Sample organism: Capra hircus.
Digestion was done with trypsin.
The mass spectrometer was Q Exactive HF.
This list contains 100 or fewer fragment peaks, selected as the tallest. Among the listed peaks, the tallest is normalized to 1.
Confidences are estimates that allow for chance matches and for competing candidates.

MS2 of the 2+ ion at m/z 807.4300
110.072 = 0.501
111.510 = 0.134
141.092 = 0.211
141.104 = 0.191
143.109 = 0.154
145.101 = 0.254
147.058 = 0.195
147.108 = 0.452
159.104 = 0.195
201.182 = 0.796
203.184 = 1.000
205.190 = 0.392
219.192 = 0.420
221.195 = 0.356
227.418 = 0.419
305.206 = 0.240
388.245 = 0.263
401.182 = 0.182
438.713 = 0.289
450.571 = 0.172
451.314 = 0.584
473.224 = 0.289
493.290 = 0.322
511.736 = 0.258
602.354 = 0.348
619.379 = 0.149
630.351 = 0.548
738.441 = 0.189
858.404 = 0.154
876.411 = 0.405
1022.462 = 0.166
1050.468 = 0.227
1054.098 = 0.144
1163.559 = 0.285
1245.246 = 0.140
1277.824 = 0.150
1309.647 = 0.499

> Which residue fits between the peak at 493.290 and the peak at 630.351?
The difference is 137.061, which corresponds to histidine (H), residue mass 137.059.

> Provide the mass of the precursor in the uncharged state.
The neutral mass is 1612.845 Da, from (m/z − 1.00728) × 2.

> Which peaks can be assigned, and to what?
110.072 → imm H
438.713 → b5(2+)
451.314 → y1
493.290 → b2
602.354 → a3
630.351 → b3
738.441 → y3
858.404 → b5-H2O
876.411 → b5
1022.462 → a6
1050.468 → b6
1163.559 → b7

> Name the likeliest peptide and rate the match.
- (itraq8)-TSHMDC(pam)IK(itraq8) - fairly high

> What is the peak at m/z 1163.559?
The signal at m/z 1163.559 corresponds to b7, namely the first 7 residues (TSHMDCI), charge 1+.

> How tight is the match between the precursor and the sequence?
The m/z should be 807.4336 in theory, so the error is -4.5 ppm.